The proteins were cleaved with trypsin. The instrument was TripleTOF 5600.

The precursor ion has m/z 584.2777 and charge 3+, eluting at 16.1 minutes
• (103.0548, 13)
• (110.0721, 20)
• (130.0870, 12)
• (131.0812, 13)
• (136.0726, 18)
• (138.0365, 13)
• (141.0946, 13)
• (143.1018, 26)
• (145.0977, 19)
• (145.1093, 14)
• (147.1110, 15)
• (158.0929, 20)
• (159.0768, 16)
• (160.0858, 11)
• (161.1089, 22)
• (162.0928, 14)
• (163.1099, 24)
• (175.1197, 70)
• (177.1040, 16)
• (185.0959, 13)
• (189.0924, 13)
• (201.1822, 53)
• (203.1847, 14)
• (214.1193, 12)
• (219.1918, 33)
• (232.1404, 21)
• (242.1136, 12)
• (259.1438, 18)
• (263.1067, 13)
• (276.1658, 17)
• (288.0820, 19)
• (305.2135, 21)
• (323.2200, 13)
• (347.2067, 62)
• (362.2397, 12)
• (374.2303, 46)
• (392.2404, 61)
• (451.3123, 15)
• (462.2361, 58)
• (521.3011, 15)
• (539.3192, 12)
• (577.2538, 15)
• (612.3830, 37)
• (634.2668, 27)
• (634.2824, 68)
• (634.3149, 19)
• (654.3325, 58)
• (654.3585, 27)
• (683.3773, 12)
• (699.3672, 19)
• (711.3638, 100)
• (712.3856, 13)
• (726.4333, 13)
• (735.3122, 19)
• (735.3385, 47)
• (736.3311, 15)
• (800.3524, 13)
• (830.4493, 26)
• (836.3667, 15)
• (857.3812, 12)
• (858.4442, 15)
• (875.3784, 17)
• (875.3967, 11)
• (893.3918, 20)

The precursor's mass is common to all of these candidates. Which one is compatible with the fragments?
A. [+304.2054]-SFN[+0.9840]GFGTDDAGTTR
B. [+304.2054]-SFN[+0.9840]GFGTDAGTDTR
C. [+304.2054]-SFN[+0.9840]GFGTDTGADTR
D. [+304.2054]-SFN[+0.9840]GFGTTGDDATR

Answer: D
Looking at matched b and y ions, we get 10 for A, 10 for B, 11 for C and 14 for D.

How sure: 99%
Assignments: 711.3638 (b4+); 175.1197 (y1+); 634.2824 (y6+); 347.2067 (y3+); 392.2404 (b1+); 462.2361 (y4+); 654.3325 (b3+); 735.3385 (y7+); 305.2135 (cleaved tag); 893.3918 (y9+); 158.0929 (y1-NH3+); 288.0820 (GDD internal); 259.1438 (y2-NH3+); 875.3784 (y9-H2O+); 276.1658 (y2+); 159.0768 (GT internal); 521.3011 (b2-H2O+); 836.3667 (y8+); 577.2538 (y5+); 858.4442 (b5+); 131.0812 (GT-CO internal); 539.3192 (b2+)